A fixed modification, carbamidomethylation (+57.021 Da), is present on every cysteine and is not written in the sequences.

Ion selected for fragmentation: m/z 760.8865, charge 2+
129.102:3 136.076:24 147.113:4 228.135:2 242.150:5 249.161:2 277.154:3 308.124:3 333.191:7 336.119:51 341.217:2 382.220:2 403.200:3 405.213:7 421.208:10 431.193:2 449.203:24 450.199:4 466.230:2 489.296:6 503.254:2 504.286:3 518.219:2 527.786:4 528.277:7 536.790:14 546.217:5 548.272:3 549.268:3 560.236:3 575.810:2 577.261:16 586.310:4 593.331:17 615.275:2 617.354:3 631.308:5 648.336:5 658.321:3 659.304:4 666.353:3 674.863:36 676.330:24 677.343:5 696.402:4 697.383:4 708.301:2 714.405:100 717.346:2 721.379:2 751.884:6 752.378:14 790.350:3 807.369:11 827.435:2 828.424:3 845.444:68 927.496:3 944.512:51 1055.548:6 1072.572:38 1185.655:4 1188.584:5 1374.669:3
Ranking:
  GDYLQVMPQRWK: 99%
Mods: none | Formula: C69H105N19O18S | Calculated mass: 1519.7606 Da | Matched intensity: 91% | Order not shown by the fragments: G1-D2
Explained peaks:
y5: 714.405
y6: 845.444
b3: 336.119
y7: 944.512
y8: 1072.572
y10(2+): 674.863
b6: 676.330
immonium Y: 136.076
b4: 449.203
y9(2+): 593.331
b5: 577.261
prec-NH3(2+): 752.378
y8(2+): 536.790
b7: 807.369
a4: 421.208
y2: 333.191
y8-NH3(2+): 528.277
int(YLQ): 405.213
y8-NH3: 1055.548
y3: 489.296
prec-H2O(2+): 751.884
b10: 1188.584
int(LQ): 242.150
a6: 648.336
y9: 1185.655
y5-NH3: 697.383
b6-NH3: 659.304
y1: 147.113
y6-NH3: 828.424
b6-H2O: 658.321
b11: 1374.669
a5: 549.268
int(YL): 277.154
y4: 617.354
y1-H2O: 129.102
b7-NH3: 790.350
a3: 308.124
b5-NH3: 560.236
y10-NH3(2+): 666.353
int(YL-CO): 249.161
b4-H2O: 431.193
int(PQR): 382.220
int(QV): 228.135
int(LQV): 341.217

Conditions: Recorded for this sample: run type: standard. The fragmentation method was HCD. No biological sample was used; the peptides were synthesised.